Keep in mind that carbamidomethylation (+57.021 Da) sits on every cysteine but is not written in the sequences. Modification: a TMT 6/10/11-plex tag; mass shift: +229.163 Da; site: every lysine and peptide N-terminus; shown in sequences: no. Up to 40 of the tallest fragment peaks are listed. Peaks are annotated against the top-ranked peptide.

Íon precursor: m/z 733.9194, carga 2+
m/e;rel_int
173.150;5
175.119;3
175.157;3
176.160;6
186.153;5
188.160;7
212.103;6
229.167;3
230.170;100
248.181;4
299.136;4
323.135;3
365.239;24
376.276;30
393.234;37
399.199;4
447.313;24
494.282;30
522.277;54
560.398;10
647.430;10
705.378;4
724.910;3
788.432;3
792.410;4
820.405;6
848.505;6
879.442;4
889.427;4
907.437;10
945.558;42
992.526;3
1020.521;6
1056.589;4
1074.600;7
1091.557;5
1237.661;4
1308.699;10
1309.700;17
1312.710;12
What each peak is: internal PN (212.103); intact tag (230.170); internal PNS (299.136); a1+ (365.239); y1+ (376.276); b1+ (393.234); y2+ (447.313); a2+ (494.282); b2+ (522.277); y3+ (560.398); y4+ (647.430); precursor-H2O++ (724.910); a5+ (792.410); b5+ (820.405); y6+ (848.505); a6+ (879.442); b6-H2O+ (889.427); b6+ (907.437); y7+ (945.558); a7+ (992.526); b7+ (1020.521); y8-H2O+ (1056.589); y8+ (1074.600); b8+ (1091.557)
Match: YEPNSSLAK (confidence 0.99)
Mods: only the fixed ones; Calculated monoisotopic mass: 1465.8182 Da; Mass error: +4.1 ppm; Matched intensity: 82%; Measured neutral mass: 1465.824 Da

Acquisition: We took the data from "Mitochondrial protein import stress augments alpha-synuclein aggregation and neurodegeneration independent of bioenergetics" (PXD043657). The sample material stems from Mus musculus. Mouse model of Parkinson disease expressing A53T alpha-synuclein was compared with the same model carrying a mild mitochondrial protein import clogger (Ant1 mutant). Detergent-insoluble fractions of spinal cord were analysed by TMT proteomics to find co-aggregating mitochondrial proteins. Enzyme used for proteolysis: trypsin. These spectra were measured on Orbitrap Fusion Lumos.